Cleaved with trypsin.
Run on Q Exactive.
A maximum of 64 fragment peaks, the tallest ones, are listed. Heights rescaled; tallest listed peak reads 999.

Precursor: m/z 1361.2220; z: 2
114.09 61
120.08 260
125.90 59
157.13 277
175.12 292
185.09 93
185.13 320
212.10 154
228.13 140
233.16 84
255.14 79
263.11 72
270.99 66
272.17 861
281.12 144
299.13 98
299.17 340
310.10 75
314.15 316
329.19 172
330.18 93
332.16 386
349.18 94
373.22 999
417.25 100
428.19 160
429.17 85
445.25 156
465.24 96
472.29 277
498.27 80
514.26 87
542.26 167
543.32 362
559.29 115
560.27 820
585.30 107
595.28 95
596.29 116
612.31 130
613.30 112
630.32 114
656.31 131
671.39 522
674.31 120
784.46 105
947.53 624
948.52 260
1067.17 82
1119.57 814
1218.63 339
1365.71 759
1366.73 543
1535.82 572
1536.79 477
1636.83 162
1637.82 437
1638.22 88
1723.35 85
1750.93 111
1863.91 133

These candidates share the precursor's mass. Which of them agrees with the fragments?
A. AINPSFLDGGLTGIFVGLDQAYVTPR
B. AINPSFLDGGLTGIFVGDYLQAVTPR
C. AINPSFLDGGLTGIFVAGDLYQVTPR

Answer: B

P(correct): 0.99
Ions assigned: [(175.12, "y1"), (272.17, "y2"), (373.22, "y3"), (472.29, "y4"), (543.32, "y5"), (671.39, "y6"), (784.46, "y7"), (947.53, "y8"), (1119.57, "y10"), (1218.63, "y11"), (1365.71, "y12"), (1535.82, "y14"), (185.13, "b2"), (299.17, "b3"), (630.32, "b6"), (255.14, "y2-NH3"), (465.24, "b5-H2O"), (612.31, "b6-H2O"), (613.30, "b6-NH3"), (157.13, "a2"), (185.09, "int(PS)"), (212.10, "int(NP)"), (228.13, "int(IN)"), (281.12, "int(NPS-H2O)"), (299.13, "int(NPS)"), (314.15, "int(PSF-H2O)"), (332.16, "int(PSF)"), (417.25, "int(GIFV)"), (445.25, "int(PSFL)"), (560.27, "int(PSFLD)"), (120.08, "immonium F")]